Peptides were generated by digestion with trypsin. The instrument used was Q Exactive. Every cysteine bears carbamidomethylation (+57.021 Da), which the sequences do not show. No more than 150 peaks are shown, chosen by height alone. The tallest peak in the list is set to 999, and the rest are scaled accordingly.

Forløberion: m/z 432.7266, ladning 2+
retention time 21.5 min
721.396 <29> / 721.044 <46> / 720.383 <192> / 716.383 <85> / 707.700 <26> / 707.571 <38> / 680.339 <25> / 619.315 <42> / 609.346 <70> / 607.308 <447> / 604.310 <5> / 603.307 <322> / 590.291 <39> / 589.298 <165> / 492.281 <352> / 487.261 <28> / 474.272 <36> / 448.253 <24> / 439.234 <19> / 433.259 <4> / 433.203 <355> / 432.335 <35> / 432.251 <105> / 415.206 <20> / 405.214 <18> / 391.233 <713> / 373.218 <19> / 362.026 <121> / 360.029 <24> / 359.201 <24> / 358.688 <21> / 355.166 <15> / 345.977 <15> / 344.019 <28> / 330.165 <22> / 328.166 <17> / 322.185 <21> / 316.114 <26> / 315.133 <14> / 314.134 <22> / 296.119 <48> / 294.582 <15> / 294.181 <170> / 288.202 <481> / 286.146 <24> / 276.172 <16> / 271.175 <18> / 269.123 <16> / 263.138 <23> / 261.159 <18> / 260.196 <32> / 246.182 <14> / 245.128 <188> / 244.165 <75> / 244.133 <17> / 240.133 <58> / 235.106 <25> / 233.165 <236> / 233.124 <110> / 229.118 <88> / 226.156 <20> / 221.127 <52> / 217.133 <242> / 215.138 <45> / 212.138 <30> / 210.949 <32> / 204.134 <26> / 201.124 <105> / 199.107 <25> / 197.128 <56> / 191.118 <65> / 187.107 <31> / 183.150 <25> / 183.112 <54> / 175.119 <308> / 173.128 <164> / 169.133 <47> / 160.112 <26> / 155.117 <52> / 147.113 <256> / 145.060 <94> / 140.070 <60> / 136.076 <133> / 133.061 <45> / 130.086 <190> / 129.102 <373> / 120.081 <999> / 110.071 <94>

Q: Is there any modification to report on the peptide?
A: No, nothing to report.

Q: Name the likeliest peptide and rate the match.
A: GSLDTPFK [99%]

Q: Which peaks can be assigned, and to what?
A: 120.081 -> immonium F | 129.102 -> y1-18 | 130.086 -> y1-17 | 145.060 -> b2 | 147.113 -> y1 | 173.128 -> SL-28 internal | 183.112 -> SL-18 internal | 199.107 -> TP internal | 201.124 -> SL internal | 217.133 -> PF-28 internal | 229.118 -> LD internal | 240.133 -> b3-18 | 245.128 -> PF internal | 276.172 -> y2-18 | 294.181 -> y2 | 314.134 -> DTP internal | 330.165 -> LDT internal | 391.233 -> y3 | 474.272 -> y4-18 | 492.281 -> y4 | 589.298 -> y5-18 | 607.308 -> y5

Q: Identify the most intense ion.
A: The m/z 120.081 peak is immonium F, meaning the immonium ion of phenylalanine.

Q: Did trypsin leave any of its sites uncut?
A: Missed cleavages: none.

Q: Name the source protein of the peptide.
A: Apolipophorins (LOC408961, A0A7M7SQ18), residues 1040 to 1047.

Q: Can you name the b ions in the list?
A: b2.